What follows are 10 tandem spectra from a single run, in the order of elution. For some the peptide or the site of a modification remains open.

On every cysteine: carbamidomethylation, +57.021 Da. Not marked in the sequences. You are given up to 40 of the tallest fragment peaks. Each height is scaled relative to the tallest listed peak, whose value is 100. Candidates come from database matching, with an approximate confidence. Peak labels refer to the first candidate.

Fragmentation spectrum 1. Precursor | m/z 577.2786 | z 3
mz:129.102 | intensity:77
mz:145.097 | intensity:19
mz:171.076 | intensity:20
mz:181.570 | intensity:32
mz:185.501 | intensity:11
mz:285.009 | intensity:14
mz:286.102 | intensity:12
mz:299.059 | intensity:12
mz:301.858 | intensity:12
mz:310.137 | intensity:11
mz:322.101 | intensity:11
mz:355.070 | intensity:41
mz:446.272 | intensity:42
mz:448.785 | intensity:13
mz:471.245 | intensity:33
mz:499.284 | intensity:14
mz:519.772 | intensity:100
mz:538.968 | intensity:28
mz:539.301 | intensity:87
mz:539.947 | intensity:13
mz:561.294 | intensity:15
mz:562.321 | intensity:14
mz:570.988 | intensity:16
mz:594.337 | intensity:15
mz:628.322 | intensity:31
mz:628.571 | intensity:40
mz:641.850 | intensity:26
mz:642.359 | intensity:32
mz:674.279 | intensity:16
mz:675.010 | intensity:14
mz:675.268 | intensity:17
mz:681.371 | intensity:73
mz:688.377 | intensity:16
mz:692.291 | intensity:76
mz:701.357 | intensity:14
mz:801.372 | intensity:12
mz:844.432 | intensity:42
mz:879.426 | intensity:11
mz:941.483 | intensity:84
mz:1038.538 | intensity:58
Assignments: 519.772 [y8++] | 941.483 [y7] | 692.291 [b6] | 681.371 [y5] | 1038.538 [y8] | 844.432 [y6] | 471.245 [y7++] | 675.268 [b6-NH3] | 674.279 [b6-H2O] | 594.337 [y4] | 801.372 [y13++]
What it could be: {"KMDSTEPPYSQKRY": "90%"}
Calculated mass: 1728.8141 Da | Cleavages seen: 6 of 13 | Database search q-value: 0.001 | Cleavage: one end was not made by the enzyme

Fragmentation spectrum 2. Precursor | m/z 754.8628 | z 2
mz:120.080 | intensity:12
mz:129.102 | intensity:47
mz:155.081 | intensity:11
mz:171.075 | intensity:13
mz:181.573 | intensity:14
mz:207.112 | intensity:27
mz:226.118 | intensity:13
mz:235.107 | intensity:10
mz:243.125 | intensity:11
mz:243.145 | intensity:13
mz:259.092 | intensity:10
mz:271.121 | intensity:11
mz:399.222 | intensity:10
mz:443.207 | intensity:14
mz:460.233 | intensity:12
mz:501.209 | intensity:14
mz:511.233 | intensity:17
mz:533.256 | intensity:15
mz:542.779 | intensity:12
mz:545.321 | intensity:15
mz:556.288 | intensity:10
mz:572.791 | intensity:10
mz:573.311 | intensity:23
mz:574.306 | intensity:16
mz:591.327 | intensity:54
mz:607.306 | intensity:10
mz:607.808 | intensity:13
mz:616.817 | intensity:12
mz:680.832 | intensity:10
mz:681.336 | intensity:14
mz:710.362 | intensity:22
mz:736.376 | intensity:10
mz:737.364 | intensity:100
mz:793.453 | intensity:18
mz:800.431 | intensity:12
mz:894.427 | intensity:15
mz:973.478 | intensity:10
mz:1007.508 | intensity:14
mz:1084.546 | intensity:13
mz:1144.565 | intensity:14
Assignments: 207.112 [a2] | 894.427 [y7] | 681.336 [b11++ isotope] | 1007.508 [y8] | 501.209 [b4] | 1144.565 [y9] | 1084.546 [b9] | 607.808 [b10-NH3++] | 542.779 [b9++] | 120.080 [immonium F] | 607.306 [b10-H2O++] | 235.107 [b2] | 259.092 [y2-H2O] | 680.832 [b11++] | 572.791 [y9++]
What it could be: {"SFEHIREGKFEE selected as M+1": "99%"}
Calculated mass: 1506.7103 Da | Cleavages seen: 6 of 11 | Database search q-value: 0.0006

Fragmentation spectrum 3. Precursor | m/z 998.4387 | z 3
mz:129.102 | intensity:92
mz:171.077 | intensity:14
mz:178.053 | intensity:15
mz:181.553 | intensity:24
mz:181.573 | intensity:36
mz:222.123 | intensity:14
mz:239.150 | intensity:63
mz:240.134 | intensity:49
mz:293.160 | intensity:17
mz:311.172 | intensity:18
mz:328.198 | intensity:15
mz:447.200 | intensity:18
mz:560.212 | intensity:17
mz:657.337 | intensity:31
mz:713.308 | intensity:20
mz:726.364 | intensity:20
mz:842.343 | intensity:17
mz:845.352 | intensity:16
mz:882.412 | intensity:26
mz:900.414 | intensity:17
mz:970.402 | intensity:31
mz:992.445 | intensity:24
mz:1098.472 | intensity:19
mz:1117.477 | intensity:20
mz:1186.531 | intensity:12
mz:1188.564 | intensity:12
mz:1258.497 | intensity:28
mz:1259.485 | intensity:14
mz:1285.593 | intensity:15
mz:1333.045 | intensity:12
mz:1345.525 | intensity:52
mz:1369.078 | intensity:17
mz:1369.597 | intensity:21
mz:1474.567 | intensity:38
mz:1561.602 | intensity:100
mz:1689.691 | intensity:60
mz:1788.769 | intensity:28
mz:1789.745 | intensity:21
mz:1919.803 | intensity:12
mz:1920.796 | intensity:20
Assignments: 1561.602 [y12] | 239.150 [b2-H2O] | 1689.691 [y13] | 1345.525 [y10] | 240.134 [b2-NH3] | 1474.567 [y11] | 970.402 [y7] | 1788.769 [y14] | 1258.497 [y9] | 992.445 [p-NH3+++] | 713.308 [y5] | 1117.477 [y18++] | 1920.796 [y15 isotope] | 1098.472 [y8] | 311.172 [b3-NH3] | 842.343 [y6] | 845.352 [y13++] | 328.198 [b3] | 1285.593 [b12-H2O] | 1333.045 [y22++] | 1186.531 [b11-H2O] | 1919.803 [y15]
What it could be: {"QKASVNMDQAMVKSESCQQERSCQY selected as M+1": "99%"}
Calculated mass: 2991.2943 Da | Cleavages seen: 13 of 24 | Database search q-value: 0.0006

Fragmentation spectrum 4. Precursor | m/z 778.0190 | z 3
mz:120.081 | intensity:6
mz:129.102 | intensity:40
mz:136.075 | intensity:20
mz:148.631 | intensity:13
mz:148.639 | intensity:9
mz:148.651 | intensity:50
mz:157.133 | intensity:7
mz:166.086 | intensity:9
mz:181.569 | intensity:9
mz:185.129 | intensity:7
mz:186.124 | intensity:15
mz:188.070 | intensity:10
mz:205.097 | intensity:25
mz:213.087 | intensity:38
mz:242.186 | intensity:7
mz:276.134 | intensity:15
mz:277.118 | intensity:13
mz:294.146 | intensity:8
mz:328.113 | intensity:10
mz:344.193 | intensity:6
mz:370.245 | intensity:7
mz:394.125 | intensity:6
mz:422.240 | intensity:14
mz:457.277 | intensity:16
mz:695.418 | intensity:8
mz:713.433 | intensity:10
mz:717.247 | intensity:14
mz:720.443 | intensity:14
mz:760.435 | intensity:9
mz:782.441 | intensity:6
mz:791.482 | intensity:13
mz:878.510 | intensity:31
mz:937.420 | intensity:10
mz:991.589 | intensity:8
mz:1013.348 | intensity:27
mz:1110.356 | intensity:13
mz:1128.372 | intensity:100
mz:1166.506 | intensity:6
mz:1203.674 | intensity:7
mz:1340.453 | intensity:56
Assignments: 1128.372 [b8] | 1340.453 [b10] | 213.087 [int(DP)] | 878.510 [y8] | 1013.348 [b7] | 136.075 [immonium Y] | 186.124 [int(GK)] | 276.134 [y2-H2O] | 422.240 [y3] | 717.247 [b5-H2O] | 720.443 [y6] | 791.482 [y7] | 277.118 [y2-NH3] | 1110.356 [b8-H2O] | 328.113 [int(DDP)] | 166.086 [y1] | 294.146 [y2] | 991.589 [y9] | 1203.674 [y11] | 370.245 [int(IKQ)] | 242.186 [int(KI)] | 120.081 [immonium F] | 394.125 [int(YDD)] | 344.193 [int(SAGK)]
What it could be: {"ECRECYDDPDISAGKIKQF selected as M+1": "99%"}
Calculated mass: 2330.0307 Da | Cleavages seen: 9 of 18 | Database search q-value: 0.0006

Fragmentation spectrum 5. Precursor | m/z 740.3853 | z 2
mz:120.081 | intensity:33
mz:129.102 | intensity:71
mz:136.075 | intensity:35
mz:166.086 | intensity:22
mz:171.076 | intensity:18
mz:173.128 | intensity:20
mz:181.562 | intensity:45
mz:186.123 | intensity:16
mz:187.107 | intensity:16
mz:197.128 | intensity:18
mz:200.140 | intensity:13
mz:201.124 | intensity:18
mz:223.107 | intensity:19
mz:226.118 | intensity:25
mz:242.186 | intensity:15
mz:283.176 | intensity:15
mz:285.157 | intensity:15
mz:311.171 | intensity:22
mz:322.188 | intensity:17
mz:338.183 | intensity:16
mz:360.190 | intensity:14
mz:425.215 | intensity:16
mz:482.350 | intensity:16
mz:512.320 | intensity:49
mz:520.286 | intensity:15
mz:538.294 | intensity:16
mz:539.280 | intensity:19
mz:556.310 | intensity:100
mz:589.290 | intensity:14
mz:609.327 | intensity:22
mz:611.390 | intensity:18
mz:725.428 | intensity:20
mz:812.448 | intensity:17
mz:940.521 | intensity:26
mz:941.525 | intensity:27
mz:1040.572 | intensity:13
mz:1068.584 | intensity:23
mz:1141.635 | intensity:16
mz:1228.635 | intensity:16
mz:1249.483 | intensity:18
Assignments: 120.081 [immonium F] | 941.525 [b8 isotope] | 940.521 [b8] | 1068.584 [b9] | 166.086 [y1] | 725.428 [b6] | 223.107 [y2] | 611.390 [b5] | 812.448 [b7] | 482.350 [b4]
What it could be: {"RLLVENSQQTSGF selected as M+1": "99%"}
Calculated mass: 1477.7525 Da | Cleavages seen: 8 of 12 | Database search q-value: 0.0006

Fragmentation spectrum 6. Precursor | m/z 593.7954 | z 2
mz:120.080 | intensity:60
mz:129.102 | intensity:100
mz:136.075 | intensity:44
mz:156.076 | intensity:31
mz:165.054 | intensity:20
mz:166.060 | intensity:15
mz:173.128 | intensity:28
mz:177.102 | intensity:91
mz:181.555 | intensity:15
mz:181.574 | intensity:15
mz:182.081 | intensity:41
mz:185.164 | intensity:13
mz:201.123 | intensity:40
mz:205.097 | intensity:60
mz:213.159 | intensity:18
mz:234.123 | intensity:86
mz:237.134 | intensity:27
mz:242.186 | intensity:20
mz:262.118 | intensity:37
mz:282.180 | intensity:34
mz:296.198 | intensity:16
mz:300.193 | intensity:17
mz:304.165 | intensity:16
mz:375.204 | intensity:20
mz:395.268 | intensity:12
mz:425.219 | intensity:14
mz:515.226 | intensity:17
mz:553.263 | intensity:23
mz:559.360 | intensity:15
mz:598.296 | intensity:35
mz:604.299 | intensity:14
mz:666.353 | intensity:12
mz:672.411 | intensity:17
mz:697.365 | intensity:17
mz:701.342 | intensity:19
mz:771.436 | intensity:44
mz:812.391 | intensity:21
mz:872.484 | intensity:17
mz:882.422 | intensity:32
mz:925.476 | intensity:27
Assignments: 177.102 [a2] | 205.097 [b2] | 120.080 [immonium F] | 136.075 [immonium Y] | 182.081 [y1] | 882.422 [y7] | 553.263 [y4] | 304.165 [b3] | 666.353 [y5]
What it could be: {"GFVTDLKQDY selected as M+1": "95%"}
Calculated mass: 1184.5714 Da | Cleavages seen: 5 of 9 | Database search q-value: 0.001
Likely also present: NFLDVGGGATVH [z=2] - 156.076 [y1] | 262.118 [b2] | 375.204 [b3] | 598.296 [y7] | 697.365 [y8] | 812.391 [y9] | 925.476 [y10]

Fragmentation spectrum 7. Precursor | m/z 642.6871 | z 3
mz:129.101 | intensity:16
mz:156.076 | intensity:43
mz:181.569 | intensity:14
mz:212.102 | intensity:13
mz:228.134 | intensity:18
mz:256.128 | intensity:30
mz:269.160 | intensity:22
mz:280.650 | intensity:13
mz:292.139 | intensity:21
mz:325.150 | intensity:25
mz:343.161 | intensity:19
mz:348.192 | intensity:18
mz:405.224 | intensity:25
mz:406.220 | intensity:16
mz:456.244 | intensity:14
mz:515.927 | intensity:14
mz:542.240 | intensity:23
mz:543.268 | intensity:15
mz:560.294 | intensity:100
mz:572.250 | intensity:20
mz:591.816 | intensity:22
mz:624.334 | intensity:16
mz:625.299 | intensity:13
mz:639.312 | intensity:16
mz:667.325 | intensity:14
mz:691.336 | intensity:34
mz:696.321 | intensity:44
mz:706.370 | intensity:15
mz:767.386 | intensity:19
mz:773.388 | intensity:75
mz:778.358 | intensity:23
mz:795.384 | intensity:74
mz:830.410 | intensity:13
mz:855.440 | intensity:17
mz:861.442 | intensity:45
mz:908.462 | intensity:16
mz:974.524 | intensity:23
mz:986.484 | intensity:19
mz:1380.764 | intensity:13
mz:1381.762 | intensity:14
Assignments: no ion series assigned
What it could be: none found

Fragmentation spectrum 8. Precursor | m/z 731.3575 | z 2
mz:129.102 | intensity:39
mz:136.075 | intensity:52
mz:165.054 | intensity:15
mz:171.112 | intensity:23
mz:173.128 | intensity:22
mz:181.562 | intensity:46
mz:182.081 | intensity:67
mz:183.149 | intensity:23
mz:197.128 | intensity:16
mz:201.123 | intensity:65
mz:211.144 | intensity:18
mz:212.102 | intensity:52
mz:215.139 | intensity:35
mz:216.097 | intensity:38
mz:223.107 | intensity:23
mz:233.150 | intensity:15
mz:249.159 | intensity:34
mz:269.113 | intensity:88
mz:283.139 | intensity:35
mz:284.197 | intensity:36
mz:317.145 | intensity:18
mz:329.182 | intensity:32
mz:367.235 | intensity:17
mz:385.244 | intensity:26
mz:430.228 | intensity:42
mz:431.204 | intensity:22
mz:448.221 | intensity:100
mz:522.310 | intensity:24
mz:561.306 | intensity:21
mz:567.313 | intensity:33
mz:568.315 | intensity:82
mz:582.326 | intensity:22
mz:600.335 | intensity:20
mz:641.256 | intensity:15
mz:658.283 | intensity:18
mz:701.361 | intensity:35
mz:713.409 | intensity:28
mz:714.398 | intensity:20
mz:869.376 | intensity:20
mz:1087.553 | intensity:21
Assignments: 269.113 [y2] | 182.081 [y1] | 201.123 [a2] | 136.075 [immonium Y] | 869.376 [b8] | 658.283 [b6] | 641.256 [b6-NH3]
What it could be: {"DLNSNNPNPIISY selected as M+1": "90%"}
Calculated mass: 1459.6943 Da | Cleavages seen: 4 of 12 | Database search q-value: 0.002

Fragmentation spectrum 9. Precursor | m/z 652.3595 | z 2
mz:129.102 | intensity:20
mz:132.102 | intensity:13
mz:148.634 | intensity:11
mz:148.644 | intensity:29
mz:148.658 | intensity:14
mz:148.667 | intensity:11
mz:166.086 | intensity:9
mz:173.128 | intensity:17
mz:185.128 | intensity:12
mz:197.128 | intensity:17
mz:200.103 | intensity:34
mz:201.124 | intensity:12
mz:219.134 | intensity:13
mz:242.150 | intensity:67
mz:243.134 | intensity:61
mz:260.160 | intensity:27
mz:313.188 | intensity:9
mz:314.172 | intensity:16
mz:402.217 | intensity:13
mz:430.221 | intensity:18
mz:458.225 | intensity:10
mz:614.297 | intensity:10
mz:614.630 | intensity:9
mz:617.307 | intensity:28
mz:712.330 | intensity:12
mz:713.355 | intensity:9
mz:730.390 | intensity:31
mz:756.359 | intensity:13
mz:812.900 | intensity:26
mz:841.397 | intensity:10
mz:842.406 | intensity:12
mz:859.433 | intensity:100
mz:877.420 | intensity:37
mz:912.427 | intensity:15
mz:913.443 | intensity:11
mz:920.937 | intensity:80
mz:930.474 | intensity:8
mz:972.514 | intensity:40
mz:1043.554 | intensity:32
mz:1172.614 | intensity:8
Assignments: 859.433 [b7] | 242.150 [y2-H2O] | 243.134 [y2-NH3] | 972.514 [b8] | 200.103 [int(AQ)] | 1043.554 [b9] | 730.390 [b6] | 617.307 [b5] | 260.160 [y2] | 430.221 [b7++] | 173.128 [int(IS-CO)] | 314.172 [y3-NH3] | 402.217 [b3] | 132.102 [y1] | 842.406 [b7-NH3] | 185.128 [int(LA)] | 201.124 [int(IS)] | 458.225 [int(SQLE)] | 313.188 [y3-H2O]
What it could be: {"KCISQLELAQL selected as M+1": "99%"}
Calculated mass: 1301.7013 Da | Cleavages seen: 7 of 10 | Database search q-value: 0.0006

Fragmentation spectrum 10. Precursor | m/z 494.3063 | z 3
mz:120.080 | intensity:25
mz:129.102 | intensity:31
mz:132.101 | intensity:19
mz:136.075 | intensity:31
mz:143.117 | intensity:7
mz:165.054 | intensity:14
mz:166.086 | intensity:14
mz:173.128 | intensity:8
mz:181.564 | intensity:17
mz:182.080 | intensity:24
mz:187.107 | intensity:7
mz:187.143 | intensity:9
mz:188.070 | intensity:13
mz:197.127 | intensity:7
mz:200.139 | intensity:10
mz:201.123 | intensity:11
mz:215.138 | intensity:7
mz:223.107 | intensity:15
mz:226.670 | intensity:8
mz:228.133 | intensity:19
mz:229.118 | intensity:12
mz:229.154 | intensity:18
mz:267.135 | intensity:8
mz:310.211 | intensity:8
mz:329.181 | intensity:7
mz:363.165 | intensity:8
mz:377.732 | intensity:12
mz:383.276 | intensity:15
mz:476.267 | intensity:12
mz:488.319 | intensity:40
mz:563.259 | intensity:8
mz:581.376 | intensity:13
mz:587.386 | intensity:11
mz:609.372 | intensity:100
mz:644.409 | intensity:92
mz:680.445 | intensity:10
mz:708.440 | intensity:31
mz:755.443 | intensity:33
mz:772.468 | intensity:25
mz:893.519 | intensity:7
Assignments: 609.372 [b5] | 644.409 [y6] | 488.319 [y4] | 755.443 [y7-NH3] | 708.440 [b6] | 772.468 [y7] | 228.133 [int(VQ)] | 132.101 [y1] | 383.276 [b3] | 581.376 [a5] | 377.732 [y7-H2O++] | 229.118 [int(EV)] | 587.386 [y5] | 201.123 [int(EV-CO)] | 680.445 [a6] | 200.139 [int(VQ-CO)] | 893.519 [b8] | 187.107 [int(VS)]
What it could be: {"LRLPEVQGVSRIL selected as M+1": "99%"}
Calculated mass: 1478.8933 Da | Cleavages seen: 7 of 12 | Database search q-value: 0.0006

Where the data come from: The sample comes from Homo sapiens. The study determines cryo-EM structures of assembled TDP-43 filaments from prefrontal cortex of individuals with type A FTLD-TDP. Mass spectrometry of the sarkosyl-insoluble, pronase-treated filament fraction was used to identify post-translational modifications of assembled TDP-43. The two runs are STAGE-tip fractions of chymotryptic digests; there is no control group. Protease: chymotrypsin. Instrument: Orbitrap Eclipse, HCD.